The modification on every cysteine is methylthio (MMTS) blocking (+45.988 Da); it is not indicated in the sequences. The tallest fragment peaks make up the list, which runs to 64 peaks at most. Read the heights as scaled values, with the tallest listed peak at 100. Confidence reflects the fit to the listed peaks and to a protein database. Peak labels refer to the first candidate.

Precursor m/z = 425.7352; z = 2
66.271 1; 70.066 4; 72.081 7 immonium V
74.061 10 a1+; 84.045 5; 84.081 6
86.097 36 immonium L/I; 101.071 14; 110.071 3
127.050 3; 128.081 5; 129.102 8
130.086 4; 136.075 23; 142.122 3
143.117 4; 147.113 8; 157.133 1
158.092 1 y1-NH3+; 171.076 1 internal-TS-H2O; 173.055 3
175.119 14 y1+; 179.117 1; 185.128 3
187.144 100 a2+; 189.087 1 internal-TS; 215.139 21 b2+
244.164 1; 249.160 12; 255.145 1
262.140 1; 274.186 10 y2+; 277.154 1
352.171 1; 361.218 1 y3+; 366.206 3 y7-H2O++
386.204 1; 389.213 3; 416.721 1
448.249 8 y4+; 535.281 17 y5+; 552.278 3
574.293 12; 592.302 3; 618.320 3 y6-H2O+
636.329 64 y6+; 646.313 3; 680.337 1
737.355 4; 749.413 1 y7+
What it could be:
#1 TLTSSSVR, 0.99
Modifications: none
Chemical formula: C34H63N11O14
Mass error: +0.3 ppm
Cleavages seen: 7 of 7
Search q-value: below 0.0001
Observed mass: 849.456 Da

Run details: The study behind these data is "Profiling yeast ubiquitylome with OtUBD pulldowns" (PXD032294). This sample is of Saccharomyces cerevisiae origin. Proteolysis: trypsin. Tandem mass spectra were obtained on Q Exactive.